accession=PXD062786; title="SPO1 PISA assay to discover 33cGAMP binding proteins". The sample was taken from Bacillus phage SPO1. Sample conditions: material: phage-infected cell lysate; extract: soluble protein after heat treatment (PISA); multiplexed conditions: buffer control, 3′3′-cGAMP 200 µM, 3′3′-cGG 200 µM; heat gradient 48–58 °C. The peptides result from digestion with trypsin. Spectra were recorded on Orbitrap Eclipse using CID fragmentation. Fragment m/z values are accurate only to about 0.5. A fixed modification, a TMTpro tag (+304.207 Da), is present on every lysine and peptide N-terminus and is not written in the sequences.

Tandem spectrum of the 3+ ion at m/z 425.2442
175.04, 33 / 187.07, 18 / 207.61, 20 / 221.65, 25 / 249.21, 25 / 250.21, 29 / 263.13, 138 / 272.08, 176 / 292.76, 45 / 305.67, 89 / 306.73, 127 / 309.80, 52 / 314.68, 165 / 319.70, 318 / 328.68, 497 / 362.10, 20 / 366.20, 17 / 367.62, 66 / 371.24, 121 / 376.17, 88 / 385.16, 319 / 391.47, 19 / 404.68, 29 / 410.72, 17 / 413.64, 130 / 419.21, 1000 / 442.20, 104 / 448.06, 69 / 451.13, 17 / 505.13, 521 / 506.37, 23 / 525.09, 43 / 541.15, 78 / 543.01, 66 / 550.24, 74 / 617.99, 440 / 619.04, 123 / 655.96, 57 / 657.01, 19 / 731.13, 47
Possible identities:
- HTLIGGTDR (0.99)
Mass error: -0.2 ppm | Intensity explained: 76% | Bonds covered: 6 of 8 | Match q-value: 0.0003 | Source protein: Gp34.16 (34.16, B6V2T7) | Location: 110-118 | Protein's organism: Bacillus phage | Observed mass: 1272.711 Da | Residues whose order the peaks leave open: G6-D8
Assignments:
175.04, 33 y1 / 187.07, 18 ? / 207.61, 20 ? / 221.65, 25 b1++ / 249.21, 25 ? / 250.21, 29 ? / 263.13, 138 b2-H2O++ / 272.08, 176 b2++ / 292.76, 45 ? / 305.67, 89 ? / 306.73, 127 ? / 309.80, 52 ? / 314.68, 165 ? / 319.70, 318 ? / 328.68, 497 b3++ / 362.10, 20 ? / 366.20, 17 ? / 367.62, 66 ? / 371.24, 121 ? / 376.17, 88 b4-H2O++ / 385.16, 319 b4++ / 391.47, 19 ? / 404.68, 29 b5-H2O++ / 410.72, 17 ? / 413.64, 130 b5++ / 419.21, 1000 p-H2O+++ / 442.20, 104 b6++ or b1 / 448.06, 69 y4 / 451.13, 17 ? / 505.13, 521 y5 / 506.37, 23 ? / 525.09, 43 b2-H2O / 541.15, 78 b8-H2O++ / 543.01, 66 b2 / 550.24, 74 b8++ / 617.99, 440 y6 / 619.04, 123 y6 isotope / 655.96, 57 ? / 657.01, 19 ? / 731.13, 47 y7